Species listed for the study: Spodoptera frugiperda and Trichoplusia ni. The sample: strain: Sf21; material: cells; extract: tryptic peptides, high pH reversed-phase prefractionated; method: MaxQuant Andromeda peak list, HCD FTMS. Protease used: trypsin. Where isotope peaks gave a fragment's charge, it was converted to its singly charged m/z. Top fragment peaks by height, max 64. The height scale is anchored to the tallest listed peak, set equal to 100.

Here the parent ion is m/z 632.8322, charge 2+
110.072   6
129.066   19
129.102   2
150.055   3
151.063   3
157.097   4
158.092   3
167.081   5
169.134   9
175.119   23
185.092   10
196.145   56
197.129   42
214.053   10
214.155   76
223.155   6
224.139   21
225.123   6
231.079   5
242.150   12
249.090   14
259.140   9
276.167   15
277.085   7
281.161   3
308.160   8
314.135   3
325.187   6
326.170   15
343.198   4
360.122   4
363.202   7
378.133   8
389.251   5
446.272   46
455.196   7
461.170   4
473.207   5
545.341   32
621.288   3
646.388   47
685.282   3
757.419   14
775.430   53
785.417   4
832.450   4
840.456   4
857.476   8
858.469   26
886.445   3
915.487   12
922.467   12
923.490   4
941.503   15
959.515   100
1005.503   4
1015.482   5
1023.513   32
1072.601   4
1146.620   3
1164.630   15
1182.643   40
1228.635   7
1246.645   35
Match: QITM[Oxidation]ETVGLTR
Confidence: almost certain, 99%
Modified residues: oxidation on M4
Elemental formula: C52H93N15O19S
Calculated mass: 1263.6493 Da
Error: +0.4 ppm
Intensity explained: 63%
Observed mass: 1263.650 Da
Explained peaks: int. VG-CO = 129.10; int. VG = 157.10; y1-NH3+ = 158.09; y1+ = 175.12; a2+ = 214.16; b2-H2O+ = 224.14; b2-NH3+ = 225.12; int. TM[Oxidation]-H2O = 231.08; b2+ = 242.15; int. TM[Oxidation] = 249.09; y2-NH3+ = 259.14; y2+ = 276.17; int. M[Oxidation]E = 277.09; b3-H2O+ = 325.19; b3-NH3+ = 326.17; b3+ = 343.20; int. TM[Oxidation]E-H2O = 360.12; int. TM[Oxidation]E = 378.13; y3+ = 389.25; y4+ = 446.27; b4-NH3+ = 473.21; y5+ = 545.34; y6+ = 646.39; y7-H2O+ = 757.42; y7+ = 775.43; y8-CH4SO+ = 858.47; y8+ = 922.47; y9-CH4SO+ = 959.52; y9-H2O+ = 1005.50; y9+ = 1023.51; y10-CH4SO+ = 1072.60